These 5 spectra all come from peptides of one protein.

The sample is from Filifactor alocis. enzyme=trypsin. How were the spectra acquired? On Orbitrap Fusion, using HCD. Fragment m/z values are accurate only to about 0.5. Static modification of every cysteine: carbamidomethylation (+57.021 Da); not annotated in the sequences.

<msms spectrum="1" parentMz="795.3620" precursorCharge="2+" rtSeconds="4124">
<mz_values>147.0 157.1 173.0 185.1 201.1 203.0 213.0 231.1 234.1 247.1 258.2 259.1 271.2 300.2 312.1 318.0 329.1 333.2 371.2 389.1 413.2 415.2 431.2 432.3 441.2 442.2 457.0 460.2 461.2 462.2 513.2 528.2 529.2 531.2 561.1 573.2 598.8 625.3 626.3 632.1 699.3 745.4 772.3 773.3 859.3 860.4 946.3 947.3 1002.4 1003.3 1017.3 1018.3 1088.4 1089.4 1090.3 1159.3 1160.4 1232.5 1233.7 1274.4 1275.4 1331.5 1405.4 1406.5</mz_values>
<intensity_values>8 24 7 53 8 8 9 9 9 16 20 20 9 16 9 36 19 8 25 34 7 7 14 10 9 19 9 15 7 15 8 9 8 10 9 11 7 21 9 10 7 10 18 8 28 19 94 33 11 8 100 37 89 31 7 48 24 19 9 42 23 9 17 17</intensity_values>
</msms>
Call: IAMDAAASSFYDAEK
Estimated probability: 0.99
Close rivals: none close
Fragment matches: y1 at 147.0 | a2 at 157.1 | b2 at 185.1 | y2-NH3 at 259.1 | y3-H2O at 329.1 | b4-H2O at 413.2 | b4 at 431.2 | y4 at 462.2 | b6 at 573.2 | y5 at 625.3 | y6 at 772.3 | y6 isotope at 773.3 | y7 at 859.3 | y7 isotope at 860.4 | y8 at 946.3 | y8 isotope at 947.3 | y9 at 1017.3 | y9 isotope at 1018.3 | y10 at 1088.4 | y10 isotope at 1089.4 | y11 at 1159.3 | y11 isotope at 1160.4 | y12 at 1274.4 | y12 isotope at 1275.4 | y13 at 1405.4 | y13 isotope at 1406.5

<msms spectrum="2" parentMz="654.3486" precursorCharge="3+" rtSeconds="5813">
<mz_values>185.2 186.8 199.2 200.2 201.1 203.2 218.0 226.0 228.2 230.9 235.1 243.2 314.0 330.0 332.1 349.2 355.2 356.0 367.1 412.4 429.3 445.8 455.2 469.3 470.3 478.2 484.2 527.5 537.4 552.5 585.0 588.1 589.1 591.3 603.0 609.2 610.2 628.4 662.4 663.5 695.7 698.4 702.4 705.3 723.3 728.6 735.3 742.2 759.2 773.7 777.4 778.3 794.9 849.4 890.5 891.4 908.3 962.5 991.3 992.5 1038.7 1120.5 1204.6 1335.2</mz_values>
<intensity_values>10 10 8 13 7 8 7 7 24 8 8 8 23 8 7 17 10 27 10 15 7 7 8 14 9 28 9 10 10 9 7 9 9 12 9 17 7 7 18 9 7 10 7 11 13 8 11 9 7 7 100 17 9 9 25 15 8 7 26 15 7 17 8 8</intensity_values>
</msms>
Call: LNQIGTITETLDAIEMAK
Estimated probability: 0.99
Close rivals: none close
Fragment matches: y2 at 218.0 | b2 at 228.2 | b4^2+ at 235.1 | y3 at 349.2 | b3 at 356.0 | y8^2+ at 445.8 | b4 at 469.3 | y4 at 478.2 | b10-H2O^2+ at 527.5 | y5 at 591.3 | b6-H2O at 609.2 | b6-H2O isotope at 610.2 | y6 at 662.4 | y6 isotope at 663.5 | b7-NH3 at 723.3 | y7 at 777.4 | y7 isotope at 778.3 | y8 at 890.5 | y8 isotope at 891.4 | y10 at 1120.5

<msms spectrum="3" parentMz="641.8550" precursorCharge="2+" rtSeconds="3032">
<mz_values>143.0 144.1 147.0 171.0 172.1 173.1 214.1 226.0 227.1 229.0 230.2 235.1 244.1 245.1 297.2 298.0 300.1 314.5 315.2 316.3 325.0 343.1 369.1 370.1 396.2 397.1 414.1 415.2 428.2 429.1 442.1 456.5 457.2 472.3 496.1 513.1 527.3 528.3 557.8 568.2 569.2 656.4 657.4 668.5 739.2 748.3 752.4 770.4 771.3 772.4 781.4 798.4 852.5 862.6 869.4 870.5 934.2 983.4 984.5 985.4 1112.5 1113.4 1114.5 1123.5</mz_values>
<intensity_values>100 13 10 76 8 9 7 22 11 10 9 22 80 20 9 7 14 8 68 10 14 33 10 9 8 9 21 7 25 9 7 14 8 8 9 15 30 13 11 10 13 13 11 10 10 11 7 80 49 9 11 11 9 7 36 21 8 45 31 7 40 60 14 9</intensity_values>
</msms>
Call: AVENVNEVIAPK
Estimated probability: 0.99
Close rivals: none close
Fragment matches: a2 at 143.0 | y1 at 147.0 | b2 at 171.0 | y2-H2O at 226.0 | y2 at 244.1 | y3-H2O at 297.2 | b3 at 300.1 | y3 at 315.2 | b4-H2O at 396.2 | b4-NH3 at 397.1 | b4 at 414.1 | b4 isotope at 415.2 | y4 at 428.2 | y4 isotope at 429.1 | b5-NH3 at 496.1 | b5 at 513.1 | y5 at 527.3 | y5 isotope at 528.3 | y6 at 656.4 | b7-NH3 at 739.2 | y7-H2O at 752.4 | y7 at 770.4 | y7 isotope at 771.3 | y8 at 869.4 | y8 isotope at 870.5 | y9 at 983.4 | y9 isotope at 984.5 | y10 at 1112.5

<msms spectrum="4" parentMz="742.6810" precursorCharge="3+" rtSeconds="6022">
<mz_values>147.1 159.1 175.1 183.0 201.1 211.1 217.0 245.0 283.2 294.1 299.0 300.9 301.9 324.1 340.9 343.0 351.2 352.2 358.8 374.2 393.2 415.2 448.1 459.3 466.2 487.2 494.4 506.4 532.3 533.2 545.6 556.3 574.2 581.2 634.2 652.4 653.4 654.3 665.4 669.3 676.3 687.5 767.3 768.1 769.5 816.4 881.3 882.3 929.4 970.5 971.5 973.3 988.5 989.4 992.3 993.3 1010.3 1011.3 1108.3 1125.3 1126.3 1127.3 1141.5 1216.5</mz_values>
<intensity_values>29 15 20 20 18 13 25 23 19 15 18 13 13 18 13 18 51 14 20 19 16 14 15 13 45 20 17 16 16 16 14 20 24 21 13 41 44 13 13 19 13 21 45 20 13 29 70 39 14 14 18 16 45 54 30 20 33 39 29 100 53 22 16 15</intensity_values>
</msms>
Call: YPIISIEDGLDENDWDGFK
Estimated probability: 0.98
Close rivals: none close
Fragment matches: y1 at 147.1 | Imm-W at 159.1 | y2 at 294.1 | y3 at 351.2 | y3 isotope at 352.2 | b3 at 374.2 | a4 at 459.3 | y4 at 466.2 | b4 at 487.2 | b5-H2O at 556.3 | b5 at 574.2 | y5 at 652.4 | b6-H2O at 669.3 | b6 at 687.5 | y6 at 767.3 | y6 isotope at 768.1 | b7 at 816.4 | y7 at 881.3 | y7 isotope at 882.3 | b16-H2O^2+ at 929.4 | b9 at 988.5 | y8 at 1010.3 | y9 at 1125.3 | y9 isotope at 1126.3 | b11 at 1216.5

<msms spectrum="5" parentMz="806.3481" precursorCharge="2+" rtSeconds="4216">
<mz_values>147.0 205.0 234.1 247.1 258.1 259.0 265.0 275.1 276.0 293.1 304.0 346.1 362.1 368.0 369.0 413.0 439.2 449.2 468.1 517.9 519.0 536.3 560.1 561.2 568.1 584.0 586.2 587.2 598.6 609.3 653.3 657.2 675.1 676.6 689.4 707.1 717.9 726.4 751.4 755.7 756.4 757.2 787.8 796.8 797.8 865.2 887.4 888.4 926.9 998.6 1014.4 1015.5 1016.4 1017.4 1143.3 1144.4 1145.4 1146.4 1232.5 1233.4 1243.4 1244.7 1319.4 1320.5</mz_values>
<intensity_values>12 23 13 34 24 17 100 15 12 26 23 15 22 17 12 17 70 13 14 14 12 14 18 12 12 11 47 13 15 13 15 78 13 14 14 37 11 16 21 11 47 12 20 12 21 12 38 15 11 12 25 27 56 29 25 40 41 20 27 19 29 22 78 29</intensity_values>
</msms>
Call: EYSSEEMVAFYEK
Estimated probability: 0.99
Close rivals: none close
Fragment matches: y1 at 147.0 | y2-H2O at 258.1 | a2 at 265.0 | b2-H2O at 275.1 | b2 at 293.1 | b3-H2O at 362.1 | y3 at 439.2 | b4-H2O at 449.2 | y4 at 586.2 | y4 isotope at 587.2 | y5 at 657.2 | b6-H2O at 707.1 | y6 at 756.4 | y7 at 887.4 | y7 isotope at 888.4 | y8 at 1016.4 | y8 isotope at 1017.4 | y9 at 1145.4 | y9 isotope at 1146.4 | y10 at 1232.5 | y10 isotope at 1233.4 | y11 at 1319.4 | y11 isotope at 1320.5

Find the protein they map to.
Enolase (eno, D6GSK6).

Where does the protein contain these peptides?
AVENVNEVIAPK (66-77), IAMDAAASSFYDAEK (238-252), EYSSEEMVAFYEK (263-275), YPIISIEDGLDENDWDGFK (280-298), LNQIGTITETLDAIEMAK (339-356).

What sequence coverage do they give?
That is 77 of 430 residues, so 18%.